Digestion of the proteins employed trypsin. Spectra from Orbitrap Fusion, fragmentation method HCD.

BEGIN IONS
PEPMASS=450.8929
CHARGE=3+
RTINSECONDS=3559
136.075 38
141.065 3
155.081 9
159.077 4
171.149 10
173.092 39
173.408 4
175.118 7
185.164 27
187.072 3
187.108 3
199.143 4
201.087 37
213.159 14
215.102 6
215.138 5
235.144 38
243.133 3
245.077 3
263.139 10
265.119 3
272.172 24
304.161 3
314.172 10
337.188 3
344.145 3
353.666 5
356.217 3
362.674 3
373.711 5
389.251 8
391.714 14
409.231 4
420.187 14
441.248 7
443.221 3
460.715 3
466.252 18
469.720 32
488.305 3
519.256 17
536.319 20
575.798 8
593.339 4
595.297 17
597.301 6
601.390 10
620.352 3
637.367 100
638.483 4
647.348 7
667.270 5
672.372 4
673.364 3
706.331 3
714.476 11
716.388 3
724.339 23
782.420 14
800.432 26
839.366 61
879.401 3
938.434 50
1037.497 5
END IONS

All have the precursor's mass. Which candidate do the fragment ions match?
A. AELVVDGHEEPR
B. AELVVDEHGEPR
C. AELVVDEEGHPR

Answer: C

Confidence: confident
Ions assigned:
- 159.077: int EG-CO
- 171.149: int VV-CO
- 173.092: a2
- 175.118: y1
- 185.164: int LV-CO
- 187.072: int EG
- 187.108: int VD-CO
- 199.143: int VV
- 201.087: b2
- 213.159: int LV
- 215.102: int VD
- 215.138: int EL-CO
- 243.133: int EL
- 245.077: int DE
- 272.172: y2
- 314.172: b3
- 344.145: int VDE
- 353.666: y6-H2O^2+
- 362.674: y6^2+
- 409.231: y3
- 420.187: y7^2+
- 460.715: y8-H2O^2+
- 466.252: y4
- 469.720: y8^2+
- 519.256: y9^2+
- 575.798: y10^2+
- 595.297: y5
- 706.331: y6-H2O
- 724.339: y6
- 839.366: y7
- 938.434: y8
- 1037.497: y9
Probable co-eluting peptide: VYTFTIR [z=2] - b2 263.139, y3 389.251, y4 536.319, y5 637.367, y6 800.432